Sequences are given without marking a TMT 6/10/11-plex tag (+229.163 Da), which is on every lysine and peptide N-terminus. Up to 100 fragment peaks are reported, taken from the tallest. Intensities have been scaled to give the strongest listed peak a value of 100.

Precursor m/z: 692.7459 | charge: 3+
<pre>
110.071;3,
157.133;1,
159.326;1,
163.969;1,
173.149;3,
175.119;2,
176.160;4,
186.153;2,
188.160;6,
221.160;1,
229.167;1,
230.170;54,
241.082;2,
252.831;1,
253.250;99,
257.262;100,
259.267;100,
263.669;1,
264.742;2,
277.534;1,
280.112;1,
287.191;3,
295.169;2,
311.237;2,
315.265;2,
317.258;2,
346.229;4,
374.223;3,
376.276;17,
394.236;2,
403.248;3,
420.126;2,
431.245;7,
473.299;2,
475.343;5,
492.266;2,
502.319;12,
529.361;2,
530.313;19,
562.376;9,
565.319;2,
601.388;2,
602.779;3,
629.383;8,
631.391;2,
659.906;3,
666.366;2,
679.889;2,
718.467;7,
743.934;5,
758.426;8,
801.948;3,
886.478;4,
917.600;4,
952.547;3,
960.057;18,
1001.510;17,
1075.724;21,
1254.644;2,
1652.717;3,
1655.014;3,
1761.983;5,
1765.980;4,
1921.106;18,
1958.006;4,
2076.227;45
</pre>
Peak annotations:
* 230.170 = tag ion
* 287.191 = b1
* 346.229 = a2
* 374.223 = b2
* 376.276 = y1
* 403.248 = a3
* 431.245 = b3
* 475.343 = y2
* 502.319 = a4
* 529.361 = y6-H2O++
* 530.313 = b4
* 562.376 = y3
* 601.388 = a5
* 629.383 = b5
* 659.906 = y8++
* 679.889 = b9++
* 718.467 = y5
* 758.426 = b6
* 886.478 = b7
* 1001.510 = b8
* 1075.724 = y6
* 2076.227 = precursor
Best match: GSGVVEQDKGVSVK
ID confidence: 0.99
Monoisotopic mass: 2075.2195 Da | Share of listed intensity explained: 37% | Organism: Pisum sativum | Residues the ladder does not order: G10-V11

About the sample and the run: Species: Lathyrus oleraceus subsp. oleraceus. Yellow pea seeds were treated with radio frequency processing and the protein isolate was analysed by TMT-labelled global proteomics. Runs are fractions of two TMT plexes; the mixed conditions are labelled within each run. Conditions of this sample: material: seed protein isolate. Protease used: trypsin. Instrument used: Q Exactive.